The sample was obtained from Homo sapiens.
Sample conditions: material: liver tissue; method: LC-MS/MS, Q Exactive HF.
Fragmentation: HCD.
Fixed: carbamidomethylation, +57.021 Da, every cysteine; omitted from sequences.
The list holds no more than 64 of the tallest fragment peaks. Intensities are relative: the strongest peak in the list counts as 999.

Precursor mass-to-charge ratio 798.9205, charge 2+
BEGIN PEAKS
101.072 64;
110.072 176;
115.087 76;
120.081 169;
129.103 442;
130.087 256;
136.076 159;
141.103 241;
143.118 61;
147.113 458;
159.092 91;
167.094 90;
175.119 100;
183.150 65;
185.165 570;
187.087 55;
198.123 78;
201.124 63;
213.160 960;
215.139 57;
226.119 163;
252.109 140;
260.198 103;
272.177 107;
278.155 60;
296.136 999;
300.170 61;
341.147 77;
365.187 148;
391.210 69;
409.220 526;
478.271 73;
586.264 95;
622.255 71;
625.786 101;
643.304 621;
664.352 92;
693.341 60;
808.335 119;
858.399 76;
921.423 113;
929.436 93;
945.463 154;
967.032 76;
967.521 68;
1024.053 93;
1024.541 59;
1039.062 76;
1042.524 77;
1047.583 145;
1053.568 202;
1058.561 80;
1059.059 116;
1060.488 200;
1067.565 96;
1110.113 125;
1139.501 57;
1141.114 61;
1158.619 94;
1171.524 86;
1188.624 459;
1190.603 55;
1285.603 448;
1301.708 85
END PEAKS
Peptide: LVVPQDGSHWLSMK (confidence 90%)
Mods: none | Chemical formula: C72H113N19O20S | Monoisotopic mass: 1595.8130 Da | Mass error: +8.4 ppm | Share of listed intensity explained: 51% | Source protein: UDP-glucuronosyltransferase 1A6 (UGT1A6, P19224) | Protein positions: 30-43 | Residues whose order the peaks leave open: L1-V2, P4-Q5, G7-H9
Assignments: 101.07 [imm Q], 110.07 [imm H], 129.10 [y1-H2O+], 130.09 [y1-NH3+], 147.11 [y1+], 159.09 [imm W], 185.17 [a2+], 198.12 [internal-PQ-CO], 201.12 [internal-LS], 213.16 [b2+], 226.12 [internal-PQ], 272.18 [internal-WL-CO], 278.16 [y2+], 300.17 [internal-WL], 341.15 [internal-PQD], 365.19 [y3+], 478.27 [y4+], 586.26 [y10-NH3++], 622.26 [internal-PQDGSH], 643.30 [y11++], 664.35 [y5+], 945.46 [y8+], 1060.49 [y9+], 1171.52 [y10-NH3+], 1285.60 [y11+]